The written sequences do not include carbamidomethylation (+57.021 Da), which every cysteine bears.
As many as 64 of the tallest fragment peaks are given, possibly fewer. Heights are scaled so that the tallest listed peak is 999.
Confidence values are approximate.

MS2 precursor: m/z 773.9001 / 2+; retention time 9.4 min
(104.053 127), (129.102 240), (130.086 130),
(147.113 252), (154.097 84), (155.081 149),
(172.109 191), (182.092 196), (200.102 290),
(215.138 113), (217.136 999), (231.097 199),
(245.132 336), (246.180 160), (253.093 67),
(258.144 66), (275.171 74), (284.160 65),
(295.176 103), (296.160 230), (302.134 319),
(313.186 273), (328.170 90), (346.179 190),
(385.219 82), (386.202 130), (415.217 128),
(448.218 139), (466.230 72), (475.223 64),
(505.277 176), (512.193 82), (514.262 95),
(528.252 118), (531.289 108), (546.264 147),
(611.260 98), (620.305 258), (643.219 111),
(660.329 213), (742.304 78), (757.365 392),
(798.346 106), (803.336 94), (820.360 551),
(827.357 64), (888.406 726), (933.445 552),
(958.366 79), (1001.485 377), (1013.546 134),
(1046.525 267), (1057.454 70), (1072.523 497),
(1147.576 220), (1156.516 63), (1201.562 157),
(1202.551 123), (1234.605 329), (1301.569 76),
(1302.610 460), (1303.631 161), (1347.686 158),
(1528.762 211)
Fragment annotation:
m/z 147.11: y1
m/z 275.17: y2
m/z 531.29: y4
m/z 660.33: y5
m/z 820.36: y6
m/z 933.45: y7
m/z 1046.53: y8
m/z 1147.58: y9
m/z 1234.61: y10
m/z 1347.69: y11
m/z 200.10: b2
m/z 313.19: b3
m/z 129.10: y1-H2O
m/z 130.09: y1-NH3
m/z 258.14: y2-NH3
m/z 385.22: y3-H2O
m/z 386.20: y3-NH3
m/z 514.26: y4-NH3
m/z 803.34: y6-NH3
m/z 182.09: b2-H2O
m/z 295.18: b3-H2O
m/z 296.16: b3-NH3
m/z 172.11: a2
Potential peptides:
1. QALSTLLCEQQQK, probability 0.99
Modifications: only the fixed ones | Error: +2.3 ppm | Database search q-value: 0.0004 | Measured neutral mass: 1545.786 Da | Residues whose order the peaks leave open: Q1-A2

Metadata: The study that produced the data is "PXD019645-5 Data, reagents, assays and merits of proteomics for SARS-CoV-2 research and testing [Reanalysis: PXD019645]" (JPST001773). The peptides come from proteins digested with trypsin. Measured on Orbitrap Fusion Lumos.